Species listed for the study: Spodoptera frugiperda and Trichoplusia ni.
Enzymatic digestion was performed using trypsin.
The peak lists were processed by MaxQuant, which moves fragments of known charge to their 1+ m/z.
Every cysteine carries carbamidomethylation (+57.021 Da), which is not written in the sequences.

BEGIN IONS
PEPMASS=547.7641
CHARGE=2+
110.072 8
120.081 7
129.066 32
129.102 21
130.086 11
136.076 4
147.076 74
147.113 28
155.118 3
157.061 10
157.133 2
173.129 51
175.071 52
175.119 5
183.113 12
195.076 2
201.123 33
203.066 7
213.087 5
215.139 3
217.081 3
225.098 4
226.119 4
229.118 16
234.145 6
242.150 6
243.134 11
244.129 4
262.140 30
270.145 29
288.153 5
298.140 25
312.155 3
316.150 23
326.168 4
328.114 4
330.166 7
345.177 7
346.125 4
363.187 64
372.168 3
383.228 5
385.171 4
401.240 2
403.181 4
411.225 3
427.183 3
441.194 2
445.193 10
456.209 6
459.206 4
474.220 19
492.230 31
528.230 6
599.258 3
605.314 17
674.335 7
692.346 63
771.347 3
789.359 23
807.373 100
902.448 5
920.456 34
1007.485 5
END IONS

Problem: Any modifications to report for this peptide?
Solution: Nope.

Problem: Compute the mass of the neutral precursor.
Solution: 1093.514 Da = 2 × (m/z − 1.00728).

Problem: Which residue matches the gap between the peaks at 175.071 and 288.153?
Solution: gap=113.082; residue=leucine or isoleucine (L/I); residue mass=113.084

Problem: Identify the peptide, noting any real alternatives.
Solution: SSLDSLETDK - 99%

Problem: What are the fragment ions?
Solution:
807.373 → y(7)
147.076 → a(2)
363.187 → y(3)
692.346 → y(6)
175.071 → b(2)
173.129 → internal SL-CO
920.456 → y(8)
201.123 → internal SL
492.230 → y(4)
262.140 → y(2)
270.145 → b(3)-H2O
147.113 → y(1)
298.140 → internal SLD-H2O
789.359 → y(7)-H2O
316.150 → internal SLD
129.102 → y(1)-H2O
474.220 → y(4)-H2O
605.314 → y(5)
229.118 → internal LD
183.113 → internal SL-H2O
130.086 → y(1)-NH3
243.134 → internal LE
157.061 → b(2)-H2O
445.193 → internal DSLE
203.066 → internal DS
345.177 → y(3)-H2O
330.166 → internal SLE
674.335 → y(6)-H2O
1007.485 → y(9)
902.448 → y(8)-H2O
288.153 → b(3)
328.114 → internal ETD-H2O
403.181 → b(4)
244.129 → y(2)-H2O
385.171 → b(4)-H2O
459.206 → internal LETD
346.125 → internal ETD
215.139 → internal LE-CO
312.155 → internal SLE-H2O
217.081 → internal TD

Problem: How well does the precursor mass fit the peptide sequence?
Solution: The computed m/z is 547.7642; the error is therefore -0.2 ppm.

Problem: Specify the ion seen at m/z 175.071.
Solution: Peak m/z 175.071 -> b(2): the first 2 residues (SS), charge 1+.